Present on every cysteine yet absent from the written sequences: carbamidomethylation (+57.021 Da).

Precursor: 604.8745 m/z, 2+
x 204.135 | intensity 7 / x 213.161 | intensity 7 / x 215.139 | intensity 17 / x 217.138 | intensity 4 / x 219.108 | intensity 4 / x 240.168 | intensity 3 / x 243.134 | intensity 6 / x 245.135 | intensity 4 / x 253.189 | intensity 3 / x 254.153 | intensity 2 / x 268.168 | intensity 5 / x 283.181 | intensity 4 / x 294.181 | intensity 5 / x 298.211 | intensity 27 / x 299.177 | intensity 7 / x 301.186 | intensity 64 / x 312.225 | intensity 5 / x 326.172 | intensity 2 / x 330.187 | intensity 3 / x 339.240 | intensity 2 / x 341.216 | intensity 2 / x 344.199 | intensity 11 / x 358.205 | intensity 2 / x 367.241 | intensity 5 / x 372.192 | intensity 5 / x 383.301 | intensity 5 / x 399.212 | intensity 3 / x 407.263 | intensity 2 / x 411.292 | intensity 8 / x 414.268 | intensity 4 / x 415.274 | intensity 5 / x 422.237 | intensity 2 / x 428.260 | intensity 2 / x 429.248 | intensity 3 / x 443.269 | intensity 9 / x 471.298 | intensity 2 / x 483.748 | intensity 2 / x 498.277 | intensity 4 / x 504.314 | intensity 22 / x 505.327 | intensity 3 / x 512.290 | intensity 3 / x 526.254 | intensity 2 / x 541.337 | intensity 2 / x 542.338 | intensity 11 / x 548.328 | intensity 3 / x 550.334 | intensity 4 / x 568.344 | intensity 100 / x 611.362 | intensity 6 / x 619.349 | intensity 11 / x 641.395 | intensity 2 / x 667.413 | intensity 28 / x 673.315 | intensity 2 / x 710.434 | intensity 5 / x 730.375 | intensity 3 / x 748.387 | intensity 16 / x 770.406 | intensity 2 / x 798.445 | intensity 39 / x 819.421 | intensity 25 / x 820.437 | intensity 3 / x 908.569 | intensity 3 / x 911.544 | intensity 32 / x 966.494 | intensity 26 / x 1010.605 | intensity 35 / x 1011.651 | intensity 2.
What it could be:
* VVVLMVPGLPGK 0.99
Molecular formula: C57H101N13O13S; Neutral mass: 1207.734 Da; Order not fixed by the main ion series: G11-K12
Annotated peaks:
x 204.135 | intensity 7 | id y2 / x 213.161 | intensity 7 | id int(VL) / x 215.139 | intensity 17 | id ? / x 217.138 | intensity 4 | id ? / x 219.108 | intensity 4 | id ? / x 240.168 | intensity 3 | id ? / x 243.134 | intensity 6 | id ? / x 245.135 | intensity 4 | id ? / x 253.189 | intensity 3 | id ? / x 254.153 | intensity 2 | id ? / x 268.168 | intensity 5 | id ? / x 283.181 | intensity 4 | id ? / x 294.181 | intensity 5 | id ? / x 298.211 | intensity 27 | id b3 / x 299.177 | intensity 7 | id ? / x 301.186 | intensity 64 | id y3 / x 312.225 | intensity 5 | id int(VVL) / x 326.172 | intensity 2 | id ? / x 330.187 | intensity 3 | id ? / x 339.240 | intensity 2 | id ? / x 341.216 | intensity 2 | id ? / x 344.199 | intensity 11 | id int(VLM) / x 358.205 | intensity 2 | id ? / x 367.241 | intensity 5 | id ? / x 372.192 | intensity 5 | id ? / x 383.301 | intensity 5 | id a4 / x 399.212 | intensity 3 | id ? / x 407.263 | intensity 2 | id ? / x 411.292 | intensity 8 | id b4 / x 414.268 | intensity 4 | id y4 / x 415.274 | intensity 5 | id ? / x 422.237 | intensity 2 | id int(PGLPG) / x 428.260 | intensity 2 | id ? / x 429.248 | intensity 3 | id ? / x 443.269 | intensity 9 | id int(VVLM) / x 471.298 | intensity 2 | id y5 / x 483.748 | intensity 2 | id ? / x 498.277 | intensity 4 | id ? / x 504.314 | intensity 22 | id ? / x 505.327 | intensity 3 | id ? / x 512.290 | intensity 3 | id ? / x 526.254 | intensity 2 | id ? / x 541.337 | intensity 2 | id ? / x 542.338 | intensity 11 | id b5 / x 548.328 | intensity 3 | id ? / x 550.334 | intensity 4 | id ? / x 568.344 | intensity 100 | id y6 / x 611.362 | intensity 6 | id ? / x 619.349 | intensity 11 | id ? / x 641.395 | intensity 2 | id b6 / x 667.413 | intensity 28 | id y7 / x 673.315 | intensity 2 | id ? / x 710.434 | intensity 5 | id ? / x 730.375 | intensity 3 | id ? / x 748.387 | intensity 16 | id ? / x 770.406 | intensity 2 | id ? / x 798.445 | intensity 39 | id y8 / x 819.421 | intensity 25 | id ? / x 820.437 | intensity 3 | id ? / x 908.569 | intensity 3 | id b9 / x 911.544 | intensity 32 | id y9 / x 966.494 | intensity 26 | id ? / x 1010.605 | intensity 35 | id y10 / x 1011.651 | intensity 2 | id ?.

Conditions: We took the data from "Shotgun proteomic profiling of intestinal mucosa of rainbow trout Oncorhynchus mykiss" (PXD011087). The sample was sourced from Oncorhynchus mykiss. Sample details: material: posterior intestinal mucosa; treatment: Yersinia ruckeri biotype 2 (A7959-11) bath exposure; time: 3 days post exposure; extract: FASP tryptic digest. Proteins were subjected to digestion with trypsin. Which instrument? TripleTOF 5600.